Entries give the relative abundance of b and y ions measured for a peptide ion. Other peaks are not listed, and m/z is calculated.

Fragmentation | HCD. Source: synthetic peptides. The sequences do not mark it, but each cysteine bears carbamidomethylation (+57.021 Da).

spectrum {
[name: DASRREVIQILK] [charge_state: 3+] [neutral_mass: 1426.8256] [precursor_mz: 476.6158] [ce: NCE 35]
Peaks
147.113,207 "y1"
187.071,11 "b2"
260.197,71 "y2"
293.656,10 "b5++"
357.250,5 "y6++"
358.178,29 "b6++"
373.281,8 "y3"
407.712,46 "b7++"
464.254,208 "b8++"
501.340,10 "y4"
528.283,999 "b9++"
584.825,453 "b10++"
614.424,11 "y5"
641.367,183 "b11++"
1055.559,13 "b9"
}

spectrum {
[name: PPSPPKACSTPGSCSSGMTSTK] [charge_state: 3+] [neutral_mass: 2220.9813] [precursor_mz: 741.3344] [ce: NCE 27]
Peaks
147.113,69 "y1"
335.193,64 "y3"
436.240,86 "y4"
512.250,118 "b10++"
600.255,999 "y12++"
624.302,102 "y6"
711.334,139 "y7"
798.366,171 "y8"
958.397,102 "y9"
970.929,233 "y19++"
1014.445,152 "y20++"
1023.493,316 "b10"
1045.429,108 "y10"
1062.972,179 "y21++"
1102.450,152 "y11"
1199.503,656 "y12"
}

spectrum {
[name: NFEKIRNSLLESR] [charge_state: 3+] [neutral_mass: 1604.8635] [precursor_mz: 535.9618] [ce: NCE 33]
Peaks
175.119,86 "y1"
252.642,22 "y4++"
262.119,127 "b2"
262.151,136 "y2"
391.161,17 "b3"
394.724,21 "b6++"
451.746,9 "b7++"
487.773,128 "y8++"
495.262,62 "b8++"
504.278,274 "y4"
544.315,317 "y9++"
551.804,15 "b9++"
608.362,493 "y10++"
617.362,48 "y5"
632.340,11 "b5"
672.883,999 "y11++"
704.394,34 "y6"
746.418,182 "y12++"
818.437,38 "y7"
902.484,7 "b7"
1102.600,5 "b9"
}

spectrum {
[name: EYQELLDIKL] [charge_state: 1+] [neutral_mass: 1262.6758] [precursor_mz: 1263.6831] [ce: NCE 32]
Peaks
260.197,333 "y2"
373.281,126 "y3"
421.172,546 "b3"
488.308,206 "y4"
550.214,999 "b4"
601.392,194 "y5"
663.298,502 "b5"
891.409,280 "b7"
}

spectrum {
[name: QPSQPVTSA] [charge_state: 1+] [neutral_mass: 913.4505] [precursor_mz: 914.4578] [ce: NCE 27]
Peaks
313.151,409 "b3"
441.209,307 "b4"
474.256,999 "y5"
637.330,321 "b6"
}

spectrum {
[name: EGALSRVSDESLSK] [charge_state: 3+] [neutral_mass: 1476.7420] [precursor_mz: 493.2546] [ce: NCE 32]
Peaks
147.113,90 "y1"
174.118,1 "y3++"
187.071,26 "b2"
217.634,3 "y4++"
234.145,203 "y2"
258.108,13 "b3"
282.155,1 "y5++"
339.669,1 "y6++"
347.229,34 "y3"
371.193,1 "b4"
383.185,4 "y7++"
400.717,1 "b8++"
434.261,81 "y4"
458.230,9 "b9++"
510.770,95 "y9++"
554.286,999 "y10++"
563.304,84 "y5"
610.828,312 "y11++"
646.346,106 "y12++"
674.857,76 "y13++"
678.330,60 "y6"
713.394,2 "b7"
765.362,69 "y7"
864.431,19 "y8"
915.453,4 "b9"
1131.528,1 "b11"
}

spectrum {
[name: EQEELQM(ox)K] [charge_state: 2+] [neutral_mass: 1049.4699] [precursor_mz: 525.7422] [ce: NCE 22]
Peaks
147.113,214 "y1"
258.108,285 "b2"
294.148,565 "y2"
387.151,54 "b3"
397.192,168 "y6++"
422.207,914 "y3"
461.221,83 "y7++"
516.194,26 "b4"
535.291,999 "y4"
629.278,30 "b5"
664.333,672 "y5"
757.336,57 "b6"
793.376,981 "y6"
904.372,25 "b7"
}